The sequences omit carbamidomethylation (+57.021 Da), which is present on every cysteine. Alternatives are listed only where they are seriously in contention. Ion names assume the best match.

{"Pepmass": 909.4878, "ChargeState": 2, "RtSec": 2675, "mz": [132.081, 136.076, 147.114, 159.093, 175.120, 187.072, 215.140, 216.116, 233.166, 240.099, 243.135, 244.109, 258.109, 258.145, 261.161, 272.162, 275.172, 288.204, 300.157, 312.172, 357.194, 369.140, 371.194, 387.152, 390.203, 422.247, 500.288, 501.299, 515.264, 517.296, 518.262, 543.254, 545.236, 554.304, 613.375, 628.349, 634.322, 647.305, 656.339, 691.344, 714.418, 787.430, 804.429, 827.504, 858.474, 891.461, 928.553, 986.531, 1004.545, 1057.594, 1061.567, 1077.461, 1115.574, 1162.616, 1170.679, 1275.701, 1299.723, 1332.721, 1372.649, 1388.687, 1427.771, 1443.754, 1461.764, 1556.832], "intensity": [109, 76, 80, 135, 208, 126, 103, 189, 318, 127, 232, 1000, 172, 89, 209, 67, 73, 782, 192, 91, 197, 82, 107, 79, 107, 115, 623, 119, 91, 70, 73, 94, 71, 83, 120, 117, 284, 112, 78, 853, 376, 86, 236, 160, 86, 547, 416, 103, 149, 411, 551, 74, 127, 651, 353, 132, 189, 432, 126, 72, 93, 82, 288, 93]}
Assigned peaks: 147.114 [y1] | 275.172 [y2] | 634.322 [y5] | 691.344 [y6] | 804.429 [y7] | 891.461 [y8] | 1004.545 [y9] | 1061.567 [y10] | 1162.616 [y11] | 1275.701 [y12] | 1332.721 [y13] | 1461.764 [y14] | 244.109 [b2] | 357.194 [b3] | 543.254 [b5] | 656.339 [b6] | 258.145 [y2-NH3] | 986.531 [y9-H2O] | 1443.754 [y14-H2O] | 1556.832 [y15-H2O] | 216.116 [a2] | 515.264 [a5] | 628.349 [a6] | 187.072 [EG internal] | 215.140 [LT internal] | 243.135 [IE internal] | 272.162 [GLT internal] | 300.157 [IEG internal] | 159.093 [immonium W]
Putative peptide: GWIEGLTGLSIGPDFQK [90%]
Modified residues: none
Chemical formula: C84H128N20O25
Calculated mass: 1816.9359 Da
Matched intensity: 53%
Bonds covered: 13 of 16
Protein: Calponin (CNN2, A0A3Q2HEE5)
Residues: 36-52
Taxon: Equus caballus
Neutral mass: 1816.961 Da
Order not shown by the fragments: G1-W2, P13-F15

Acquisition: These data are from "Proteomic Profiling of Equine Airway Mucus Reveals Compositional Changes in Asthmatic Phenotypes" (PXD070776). This sample is of Equus caballus origin. Alcian Blue precipitation of mucus from cell-free BALF, resolubilisation, dialysis, FASP with Lys-C/trypsin digestion, C18 StageTip desalting; nano-LC (PepMap C18, 50 cm) on Q Exactive HF, data-dependent top-15, label-free quantification. Experimental condition: material: airway mucus from bronchoalveolar lavage fluid; extract: Alcian Blue precipitated mucus pellet, FASP tryptic digest. The proteins were cleaved with trypsin. Recorded with HCD fragmentation (instrument: Q Exactive HF).